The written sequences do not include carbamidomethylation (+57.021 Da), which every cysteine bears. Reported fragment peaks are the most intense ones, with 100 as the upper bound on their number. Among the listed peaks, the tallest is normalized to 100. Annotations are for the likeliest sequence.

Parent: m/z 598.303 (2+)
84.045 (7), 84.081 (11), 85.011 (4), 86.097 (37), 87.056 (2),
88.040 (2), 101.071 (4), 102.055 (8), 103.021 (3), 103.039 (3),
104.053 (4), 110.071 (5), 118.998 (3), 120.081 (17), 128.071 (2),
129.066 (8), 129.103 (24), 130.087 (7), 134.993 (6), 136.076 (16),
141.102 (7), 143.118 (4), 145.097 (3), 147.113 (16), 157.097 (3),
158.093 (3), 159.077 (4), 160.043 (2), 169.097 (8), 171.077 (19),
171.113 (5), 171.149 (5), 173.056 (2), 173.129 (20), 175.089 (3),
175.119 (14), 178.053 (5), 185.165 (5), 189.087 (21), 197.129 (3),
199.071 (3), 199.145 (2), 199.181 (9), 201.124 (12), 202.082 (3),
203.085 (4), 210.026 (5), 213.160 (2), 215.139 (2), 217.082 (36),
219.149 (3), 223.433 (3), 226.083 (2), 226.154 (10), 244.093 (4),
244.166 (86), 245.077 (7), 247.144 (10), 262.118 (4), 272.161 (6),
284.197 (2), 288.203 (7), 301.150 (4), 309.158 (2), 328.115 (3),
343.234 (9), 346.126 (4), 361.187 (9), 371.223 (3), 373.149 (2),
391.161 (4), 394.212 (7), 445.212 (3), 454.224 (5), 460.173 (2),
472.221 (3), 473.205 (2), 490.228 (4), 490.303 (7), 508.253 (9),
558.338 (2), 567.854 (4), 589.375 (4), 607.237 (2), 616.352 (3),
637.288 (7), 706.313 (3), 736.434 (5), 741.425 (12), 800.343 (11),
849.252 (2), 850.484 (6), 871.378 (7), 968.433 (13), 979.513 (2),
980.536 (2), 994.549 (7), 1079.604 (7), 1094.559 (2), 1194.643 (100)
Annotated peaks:
E-H2O immonium: 84.05
K-NH3 immonium: 84.08
N immonium: 87.06
D immonium: 88.04
E immonium: 102.06
F immonium: 120.08
y1-H2O: 129.10
y1-NH3: 130.09
y1: 147.11
a2: 189.09
b2-H2O: 199.07
b2: 217.08
y2-H2O: 226.15
y2: 244.17
b3-H2O: 328.12
y3: 343.23
b3: 346.13
internal NFV: 361.19
internal ENF-H2O: 373.15
internal ENF: 391.16
internal FVF: 394.21
b4: 460.17
internal ENFV: 490.23
y4: 490.30
internal NFVF: 508.25
y5: 589.38
b5: 607.24
b6: 706.31
y6: 736.43
y7: 850.48
y9: 1094.56
Matches:
1) TDENFVFVPK (confidence 99%)
Modified residues: none
Elemental formula: C56H82N12O17
Monoisotopic mass: 1194.5921 Da
Explained intensity: 40%
Backbone bonds with an ion: 9 of 9
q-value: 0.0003
Protein match: tRNA-dihydrouridine(47) synthase [NAD(P)(+)] (DUS3, Q06053)
Residues: 648-657
Taxon: Saccharomyces cerevisiae
Precursor neutral mass: 1194.591 Da

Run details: The study covers Chlamydomonas reinhardtii and Saccharomyces cerevisiae. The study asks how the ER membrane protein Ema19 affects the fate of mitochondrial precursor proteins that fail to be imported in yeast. The sample was digested using trypsin. The data come from Q Exactive HF. Fragments with a clear isotope pattern were recalculated as singly charged ions.